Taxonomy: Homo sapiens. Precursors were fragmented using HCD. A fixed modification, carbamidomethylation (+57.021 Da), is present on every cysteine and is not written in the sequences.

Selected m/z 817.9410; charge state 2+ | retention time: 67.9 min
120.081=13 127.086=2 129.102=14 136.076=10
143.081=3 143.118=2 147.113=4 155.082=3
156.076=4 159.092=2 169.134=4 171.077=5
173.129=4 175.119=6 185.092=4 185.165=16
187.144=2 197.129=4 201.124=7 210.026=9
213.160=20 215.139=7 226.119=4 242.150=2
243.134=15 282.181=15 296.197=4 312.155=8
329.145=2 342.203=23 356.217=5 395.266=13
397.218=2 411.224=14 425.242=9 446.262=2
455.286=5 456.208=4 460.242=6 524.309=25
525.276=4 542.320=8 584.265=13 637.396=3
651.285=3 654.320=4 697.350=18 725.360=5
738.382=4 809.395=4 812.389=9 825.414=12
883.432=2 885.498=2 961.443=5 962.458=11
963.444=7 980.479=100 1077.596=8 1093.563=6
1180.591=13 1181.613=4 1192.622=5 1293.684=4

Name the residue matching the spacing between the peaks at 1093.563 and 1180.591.
Taking the difference yields 87.028, in agreement with serine (S), residue mass 87.032.

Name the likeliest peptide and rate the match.
VLELSIPASAEQIQH, 0.99

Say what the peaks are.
[(156.076, "y1"), (173.129, "internal LS-CO"), (185.165, "a2"), (201.124, "internal LS"), (213.160, "b2"), (215.139, "internal LE-CO"), (242.150, "internal QI"), (243.134, "internal LE"), (282.181, "internal IPA"), (329.145, "internal AEQ"), (342.203, "b3"), (356.217, "internal LEL"), (397.218, "y3"), (455.286, "b4"), (456.208, "internal PASAE"), (524.309, "b5-H2O"), (525.276, "y4"), (542.320, "b5"), (584.265, "internal PASAEQ"), (637.396, "b6-H2O"), (654.320, "y5"), (725.360, "y6"), (812.389, "y7"), (883.432, "y8"), (962.458, "y9-H2O"), (963.444, "y9-NH3"), (980.479, "y9"), (1093.563, "y10"), (1180.591, "y11"), (1293.684, "y12")]

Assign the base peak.
You are looking at y9 at m/z 980.479, which corresponds to the last 9 residues (PASAEQIQH), charge 1+.

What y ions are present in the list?
y1, y3, y4, y5, y6, y7, y8, y9, y10, y11 and y12.

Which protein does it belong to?
Laminin subunit beta-2 (LAMB2, P55268), residues 1540 to 1554.